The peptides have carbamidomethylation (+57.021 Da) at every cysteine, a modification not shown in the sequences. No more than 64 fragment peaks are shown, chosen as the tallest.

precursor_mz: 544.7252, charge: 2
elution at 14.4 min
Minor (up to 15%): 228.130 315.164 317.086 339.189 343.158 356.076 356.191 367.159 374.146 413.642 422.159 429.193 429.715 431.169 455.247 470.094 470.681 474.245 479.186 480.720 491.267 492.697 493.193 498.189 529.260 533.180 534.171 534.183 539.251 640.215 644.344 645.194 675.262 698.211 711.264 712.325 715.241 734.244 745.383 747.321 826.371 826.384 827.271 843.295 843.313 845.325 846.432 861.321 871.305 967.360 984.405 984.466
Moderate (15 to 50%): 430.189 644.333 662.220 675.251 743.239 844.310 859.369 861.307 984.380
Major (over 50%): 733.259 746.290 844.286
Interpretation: NLQAEY[Phospho]DR (very high)
Molecular formula: C42H66N13O19P | Bonds covered: 4 of 7 | Organism: Homo sapiens | Measured neutral mass: 1087.436 Da | Residues the ladder does not order: N1-L2, Y6-R8
Peak assignments:
* 228.130 = b2
* 356.191 = b3
* 422.159 = y6-H2O 2+
* 479.186 = y7-NH3 2+
* 533.180 = y3
* 539.251 = b5-NH3
* 645.194 = y4-NH3
* 662.220 = y4
* 715.241 = y5-H2O
* 733.259 = y5
* 843.295 = y6-H2O
* 844.286 = y6-NH3
* 861.321 = y6

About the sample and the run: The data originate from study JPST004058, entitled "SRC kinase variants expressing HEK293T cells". The sample comes from Homo sapiens. Sample conditions: strain: HEK293T; material: cell lysate; extract: TiO2 phosphopeptide enrichment. Peptides were generated by digestion with trypsin.